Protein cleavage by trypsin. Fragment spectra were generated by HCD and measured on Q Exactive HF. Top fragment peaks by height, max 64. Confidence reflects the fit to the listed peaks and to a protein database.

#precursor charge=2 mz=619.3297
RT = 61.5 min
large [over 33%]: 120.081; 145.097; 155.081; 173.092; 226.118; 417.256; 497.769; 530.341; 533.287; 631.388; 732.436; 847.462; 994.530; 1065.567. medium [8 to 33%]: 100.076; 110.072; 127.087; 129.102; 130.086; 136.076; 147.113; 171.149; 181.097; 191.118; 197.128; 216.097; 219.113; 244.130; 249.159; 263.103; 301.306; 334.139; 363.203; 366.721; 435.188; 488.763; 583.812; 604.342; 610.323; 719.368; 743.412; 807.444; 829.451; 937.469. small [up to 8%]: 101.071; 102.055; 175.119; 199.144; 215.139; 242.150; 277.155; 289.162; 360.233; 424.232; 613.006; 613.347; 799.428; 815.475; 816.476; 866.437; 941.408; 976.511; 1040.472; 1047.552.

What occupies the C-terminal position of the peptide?
Lysine, i.e. K.

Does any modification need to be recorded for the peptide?
No, none to report.

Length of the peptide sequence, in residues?
It has 12 residues.

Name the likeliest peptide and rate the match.
ATAFDTTLGGRK
Conf.: confident, 99%

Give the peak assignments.
120.081 -> F immonium, 129.102 -> y1-H2O, 130.086 -> y1-NH3, 145.097 -> a2, 147.113 -> y1, 155.081 -> b2-H2O, 173.092 -> b2, 191.118 -> internal AF-CO, 197.128 -> internal TL-H2O, 215.139 -> internal TL, 219.113 -> internal AF, 226.118 -> b3-H2O, 244.130 -> b3, 263.103 -> internal FD, 334.139 -> internal AFD, 360.233 -> y3, 366.721 -> y7 2+, 417.256 -> y4, 424.232 -> y8 2+, 435.188 -> internal TAFD, 488.763 -> y9-H2O 2+, 497.769 -> y9 2+, 530.341 -> y5, 533.287 -> y10 2+, 583.812 -> y11 2+, 610.323 -> p-H2O 2+, 631.388 -> y6, 732.436 -> y7, 829.451 -> y8-H2O, 847.462 -> y8, 976.511 -> y9-H2O, 994.530 -> y9, 1047.552 -> y10-H2O, 1065.567 -> y10

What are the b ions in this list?
b2 and b3.

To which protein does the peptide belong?
Heat shock 70 kDa protein 4 (Hspa4, Q61316), residues 224 to 235.

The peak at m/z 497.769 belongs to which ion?
The peak at m/z 497.769 is assigned to y9 2+, which represents the last 9 residues (FDTTLGGRK), charge 2+.

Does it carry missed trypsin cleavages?
1, namely after R11.